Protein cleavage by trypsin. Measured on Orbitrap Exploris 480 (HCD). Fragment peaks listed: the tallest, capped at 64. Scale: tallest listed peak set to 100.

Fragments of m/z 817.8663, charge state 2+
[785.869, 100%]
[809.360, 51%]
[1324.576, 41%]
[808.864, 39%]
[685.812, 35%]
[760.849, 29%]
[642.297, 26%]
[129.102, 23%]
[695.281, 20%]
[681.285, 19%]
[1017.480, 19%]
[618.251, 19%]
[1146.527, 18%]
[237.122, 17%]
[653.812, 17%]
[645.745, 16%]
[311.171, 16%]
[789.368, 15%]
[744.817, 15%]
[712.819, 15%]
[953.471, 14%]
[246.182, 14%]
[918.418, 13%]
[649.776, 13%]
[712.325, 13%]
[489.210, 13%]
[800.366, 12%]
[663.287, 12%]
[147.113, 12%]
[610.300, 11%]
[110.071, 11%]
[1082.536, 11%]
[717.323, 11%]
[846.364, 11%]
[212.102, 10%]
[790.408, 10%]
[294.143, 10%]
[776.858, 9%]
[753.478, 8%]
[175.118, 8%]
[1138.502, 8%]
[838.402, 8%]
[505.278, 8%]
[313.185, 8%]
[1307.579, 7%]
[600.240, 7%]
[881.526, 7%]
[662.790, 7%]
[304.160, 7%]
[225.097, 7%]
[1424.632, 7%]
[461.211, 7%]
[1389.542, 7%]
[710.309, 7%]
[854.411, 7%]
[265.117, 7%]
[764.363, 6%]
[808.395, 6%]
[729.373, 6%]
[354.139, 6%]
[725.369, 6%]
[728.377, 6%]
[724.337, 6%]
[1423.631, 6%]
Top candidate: TYSHEVEHM[Oxidation]C[Carbamidomethyl]VVK (near certain)
Mods: oxidation on M9 and carbamidomethylation on C10
Elemental formula: C69H107N19O23S2
Precursor mass error: -2.9 ppm
Bond coverage: 10 of 12
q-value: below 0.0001
Observed mass: 1633.718 Da
Order taken from the database: T1-Y2, H8-M9
Assigned peaks:
110.071: imm. H
129.102: y1-H2O
147.113: y1
225.097: int(SH)
237.122: a2
246.182: y2
265.117: b2
354.139: int(SHE)
461.211: a4
489.210: b4
505.278: y4
600.240: b5-H2O
610.300: y10-CH4SO²⁺
618.251: b5
642.297: y10²⁺
645.745: b10²⁺
653.812: y11-CH4SO²⁺
685.812: y11²⁺
695.281: b11²⁺
717.323: b6
744.817: b12²⁺
785.869: prec-CH4SO²⁺
789.368: y6
808.864: prec-H2O²⁺
809.360: prec-NH3²⁺
846.364: b7
918.418: y7
1017.480: y8
1082.536: y9-CH4SO
1146.527: y9
1389.542: b11
1424.632: b12-CH4SO